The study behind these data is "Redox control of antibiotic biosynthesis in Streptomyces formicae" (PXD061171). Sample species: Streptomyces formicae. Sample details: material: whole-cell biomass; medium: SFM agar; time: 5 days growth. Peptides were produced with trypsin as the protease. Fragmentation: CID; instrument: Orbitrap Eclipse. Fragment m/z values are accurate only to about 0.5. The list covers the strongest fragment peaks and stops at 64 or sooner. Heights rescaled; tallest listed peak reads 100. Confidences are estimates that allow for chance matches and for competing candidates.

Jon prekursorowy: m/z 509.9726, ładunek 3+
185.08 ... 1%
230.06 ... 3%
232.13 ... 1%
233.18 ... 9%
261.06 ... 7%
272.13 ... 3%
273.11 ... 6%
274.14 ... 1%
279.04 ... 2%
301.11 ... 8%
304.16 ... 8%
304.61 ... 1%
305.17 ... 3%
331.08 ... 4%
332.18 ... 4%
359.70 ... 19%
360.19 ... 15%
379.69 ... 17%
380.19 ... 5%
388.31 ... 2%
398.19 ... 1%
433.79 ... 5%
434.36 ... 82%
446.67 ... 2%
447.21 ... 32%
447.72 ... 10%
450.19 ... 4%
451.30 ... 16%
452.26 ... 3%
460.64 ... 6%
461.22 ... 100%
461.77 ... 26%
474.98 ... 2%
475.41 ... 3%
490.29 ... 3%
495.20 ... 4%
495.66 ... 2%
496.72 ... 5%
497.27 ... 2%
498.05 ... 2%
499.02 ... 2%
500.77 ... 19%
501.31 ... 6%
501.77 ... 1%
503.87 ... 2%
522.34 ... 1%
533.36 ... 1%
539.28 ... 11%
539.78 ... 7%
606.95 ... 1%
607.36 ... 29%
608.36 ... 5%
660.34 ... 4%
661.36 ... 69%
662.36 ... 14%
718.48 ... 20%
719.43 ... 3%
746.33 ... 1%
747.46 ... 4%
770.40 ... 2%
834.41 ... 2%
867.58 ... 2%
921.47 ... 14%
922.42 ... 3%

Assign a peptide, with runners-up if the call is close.
[TMTpro]-DLQPYVGK[TMTpro], confident

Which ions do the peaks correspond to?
{"451.30": "y1", "607.36": "y3", "304.16": "y3²⁺", "770.40": "y4", "434.36": "y5²⁺", "661.36": "b3", "379.69": "b4²⁺", "921.47": "b5", "461.22": "b5²⁺", "539.28": "b7²⁺", "608.36": "y3 M+1", "662.36": "b3 M+1", "922.42": "b5 M+1"}